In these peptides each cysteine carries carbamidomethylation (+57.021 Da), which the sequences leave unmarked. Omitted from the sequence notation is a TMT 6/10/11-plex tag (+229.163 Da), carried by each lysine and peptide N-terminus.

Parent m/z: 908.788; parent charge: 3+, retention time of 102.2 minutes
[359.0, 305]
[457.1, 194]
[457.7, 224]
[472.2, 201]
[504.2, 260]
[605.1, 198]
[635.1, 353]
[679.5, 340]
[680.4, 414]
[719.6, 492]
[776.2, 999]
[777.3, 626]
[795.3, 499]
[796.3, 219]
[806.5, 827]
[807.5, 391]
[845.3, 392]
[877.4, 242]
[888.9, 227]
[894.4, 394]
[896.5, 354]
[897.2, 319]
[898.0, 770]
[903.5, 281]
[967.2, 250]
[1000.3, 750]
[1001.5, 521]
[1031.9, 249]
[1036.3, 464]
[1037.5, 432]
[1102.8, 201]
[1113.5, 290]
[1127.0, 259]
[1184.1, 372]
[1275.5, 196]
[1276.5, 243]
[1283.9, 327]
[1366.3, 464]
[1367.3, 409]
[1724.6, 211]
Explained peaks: y2 504.2; y3 605.1; y5 776.2; y6²⁺ 457.7; y7 1000.3; y8 1113.5; y10²⁺ 679.5; y13²⁺ 845.3; y17²⁺ 1127.0; b1 359.0; b2 472.2; b3 635.1; b4 795.3; b6 1036.3; b9 1366.3; b11²⁺ 806.5; b12 1724.6; b13-H2O²⁺ 897.2; y5 iso1 777.3; b4 iso1 796.3; y7 iso1 1001.5; b9 iso1 1367.3
Top candidate: EIYCIQTNDNMLSHGNTQK
Confidence in the match: 0.99
Modifications: only the fixed ones; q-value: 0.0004; Protein match: Thrombospondin type-1 domain-containing protein 7A (Thsd7a, Q69ZU6); Location: 452-470

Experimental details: Species in the dataset: Homo sapiens and Mus musculus. Conditions of this sample: material: hippocampus; tmt channels: Ubqln2 knockout and wild type littermates mixed; method: TMT10-plex SPS-MS3, Orbitrap Fusion; fraction: 5. Peptides were produced with trypsin as the protease. The fragmentation method was CID. Expect fragment mass errors of up to 0.5 m/z.